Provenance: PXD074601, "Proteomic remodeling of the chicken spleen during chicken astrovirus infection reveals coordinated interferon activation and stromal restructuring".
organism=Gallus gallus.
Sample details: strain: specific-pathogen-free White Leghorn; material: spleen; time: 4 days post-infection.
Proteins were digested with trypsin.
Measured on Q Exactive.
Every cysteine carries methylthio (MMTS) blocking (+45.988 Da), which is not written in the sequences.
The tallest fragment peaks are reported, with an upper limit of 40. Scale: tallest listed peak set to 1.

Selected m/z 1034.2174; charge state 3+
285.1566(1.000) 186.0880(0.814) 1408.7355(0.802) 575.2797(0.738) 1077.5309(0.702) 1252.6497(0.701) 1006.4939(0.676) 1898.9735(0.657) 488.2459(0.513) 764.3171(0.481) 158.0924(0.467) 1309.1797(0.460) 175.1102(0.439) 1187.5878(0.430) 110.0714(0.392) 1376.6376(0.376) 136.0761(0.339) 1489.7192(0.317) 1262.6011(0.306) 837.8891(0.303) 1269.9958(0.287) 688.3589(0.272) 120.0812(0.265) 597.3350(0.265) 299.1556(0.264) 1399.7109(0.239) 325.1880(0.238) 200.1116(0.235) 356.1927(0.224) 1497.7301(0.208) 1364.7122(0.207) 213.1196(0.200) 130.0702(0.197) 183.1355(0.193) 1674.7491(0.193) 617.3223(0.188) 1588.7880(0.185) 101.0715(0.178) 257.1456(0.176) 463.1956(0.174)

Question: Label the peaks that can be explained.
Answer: y4 (488.2459), y5 (575.2797), y6 (688.3589), y9 (1006.4939), y10 (1077.5309), y12 (1262.6011), y13 (1376.6376), y14 (1489.7192), y15 (1588.7880), y18 (1898.9735), y24++ (1252.6497), y25++ (1309.1797), y27++ (1408.7355), b2 (186.0880), b3 (285.1566), b4 (356.1927), b6 (597.3350), y23-NH3++ (1187.5878), y26-NH3++ (1364.7122), y27-H2O++ (1399.7109), a2 (158.0924), Q immonium (101.0715), H immonium (110.0714), F immonium (120.0812)

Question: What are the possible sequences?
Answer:
- NAVAQLIQVAGHPNVVINNAAGNFISPSER (confident)